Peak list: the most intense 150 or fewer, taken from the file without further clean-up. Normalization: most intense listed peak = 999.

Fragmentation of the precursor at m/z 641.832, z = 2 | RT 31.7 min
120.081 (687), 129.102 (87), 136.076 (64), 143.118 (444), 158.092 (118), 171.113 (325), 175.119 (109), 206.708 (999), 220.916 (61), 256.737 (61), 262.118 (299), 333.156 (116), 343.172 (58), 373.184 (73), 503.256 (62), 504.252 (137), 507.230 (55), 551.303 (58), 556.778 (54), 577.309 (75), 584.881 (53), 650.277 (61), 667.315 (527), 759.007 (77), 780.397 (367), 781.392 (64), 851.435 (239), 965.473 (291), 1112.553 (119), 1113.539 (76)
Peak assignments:
- y1, 175.119
- y4, 504.252
- y5, 667.315
- y6, 780.397
- y7, 851.435
- y8, 965.473
- y9, 1112.553
- y9++, 556.778
- b2, 171.113
- b5, 503.256
- y1-NH3, 158.092
- y3-NH3, 373.184
- a2, 143.118
- internal FN, 262.118
- internal FNA, 333.156
- imm. F, 120.081
- imm. Y, 136.076
Best candidate: AVFNALYNTNR
Confidence in the match: 0.99
Modifications: none
Monoisotopic mass: 1281.6466 Da
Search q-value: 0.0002
Protein: Small ribosomal subunit protein uS5 (rps5, Q8U017)
Location: 200-210
Observed mass: 1281.649 Da
Residues the ladder does not order: A1-V2, N8-N10

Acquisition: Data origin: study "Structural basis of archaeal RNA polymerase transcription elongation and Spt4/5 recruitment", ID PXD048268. The sample originates from Pyrococcus furiosus. Conditions of this sample: strain: HisOnly; material: His-tag affinity eluate from cell lysate; genotype: plasmid expressing 6xHis-tag only; treatment: pulldown bait: His-tag only (control); time: 12 hours growth; medium: half-strength SME with yeast extract, peptone, pyruvate; setting: 95 °C, anaerobic. The proteins were cleaved with trypsin. The mass spectrometer was Q Exactive HF.